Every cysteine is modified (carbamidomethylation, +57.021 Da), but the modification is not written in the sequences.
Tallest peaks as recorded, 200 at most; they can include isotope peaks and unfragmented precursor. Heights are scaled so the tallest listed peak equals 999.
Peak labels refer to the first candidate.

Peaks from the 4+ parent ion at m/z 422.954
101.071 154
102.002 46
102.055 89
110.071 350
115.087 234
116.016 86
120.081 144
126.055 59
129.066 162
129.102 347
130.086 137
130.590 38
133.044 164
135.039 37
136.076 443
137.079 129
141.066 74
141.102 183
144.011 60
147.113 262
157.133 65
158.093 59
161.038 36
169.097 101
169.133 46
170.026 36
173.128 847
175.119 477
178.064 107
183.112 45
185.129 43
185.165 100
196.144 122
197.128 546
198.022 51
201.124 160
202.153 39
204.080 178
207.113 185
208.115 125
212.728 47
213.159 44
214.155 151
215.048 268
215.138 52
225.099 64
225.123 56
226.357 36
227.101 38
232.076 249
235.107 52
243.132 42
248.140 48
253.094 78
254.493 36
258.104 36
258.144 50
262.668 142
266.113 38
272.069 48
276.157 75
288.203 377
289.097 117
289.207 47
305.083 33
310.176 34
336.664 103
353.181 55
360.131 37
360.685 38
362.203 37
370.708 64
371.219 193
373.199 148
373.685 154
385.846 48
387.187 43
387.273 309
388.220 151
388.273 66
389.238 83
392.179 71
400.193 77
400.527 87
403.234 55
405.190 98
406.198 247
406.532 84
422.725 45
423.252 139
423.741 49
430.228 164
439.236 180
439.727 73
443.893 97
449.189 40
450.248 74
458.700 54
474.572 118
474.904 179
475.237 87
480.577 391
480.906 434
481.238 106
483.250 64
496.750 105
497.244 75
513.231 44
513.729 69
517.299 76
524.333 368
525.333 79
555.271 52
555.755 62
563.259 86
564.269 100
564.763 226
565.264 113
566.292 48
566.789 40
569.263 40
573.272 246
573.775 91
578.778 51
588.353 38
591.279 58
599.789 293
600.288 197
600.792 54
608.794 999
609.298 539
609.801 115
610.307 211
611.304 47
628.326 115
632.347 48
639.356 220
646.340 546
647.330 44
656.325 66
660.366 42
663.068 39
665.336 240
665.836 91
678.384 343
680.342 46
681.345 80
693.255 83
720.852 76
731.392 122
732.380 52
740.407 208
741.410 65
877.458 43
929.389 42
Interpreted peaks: 101.071 immonium Q, 110.071 immonium H, 133.044 immonium C(cam), 158.093 y(1)-NH3, 175.119 y(1), 204.080 a(2), 232.076 b(2), 262.668 y(4) 2+, 288.203 y(2), 289.207 y(2) iso1, 360.131 b(3), 370.708 y(6) 2+, 387.273 y(3), 388.273 y(3) iso1, 406.198 y(10) 3+, 406.532 y(10) 3+ iso1, 430.228 y(7)-H2O 2+, 439.236 y(7) 2+, 443.893 y(11) 3+, 496.750 y(8) 2+, 524.333 y(4), 525.333 y(4) iso1, 564.269 y(9)-H2O 2+, 564.763 y(9)-NH3 2+, 565.264 y(9)-NH3 2+ iso1, 573.272 y(9) 2+, 573.775 y(9) 2+ iso1, 599.789 y(10)-H2O 2+, 600.288 y(10)-H2O 2+ iso1, 600.792 y(10)-H2O 2+ iso2, 608.794 y(10) 2+, 609.298 y(10) 2+ iso1, 609.801 y(10) 2+ iso2, 639.356 y(5), 656.325 y(11)-H2O 2+, 665.336 y(11) 2+, 665.836 y(11) 2+ iso1, 720.852 y(12)-NH3 2+, 740.407 y(6), 741.410 y(6) iso1, 877.458 y(7)
Possible identities:
1. ACQIAH(ox)DHTDHVIR | fairly confident
Modified residues: oxidation on H6
Chemical formula: C69H109N25O23S
Monoisotopic mass: 1687.7849 Da
Share of listed intensity explained: 39%
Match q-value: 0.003
From protein: Cytochrome P450 4B1 (Cyp4b1, Q64462)
Taxon: Mus musculus
Observed mass: 1687.787 Da

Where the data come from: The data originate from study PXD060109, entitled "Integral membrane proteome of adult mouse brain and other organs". Source species: Mus musculus. Sample details: genotype: wild type; material: kidney; extract: integral membrane fraction (carbonate-extracted); time: adult. Digest: trypsin.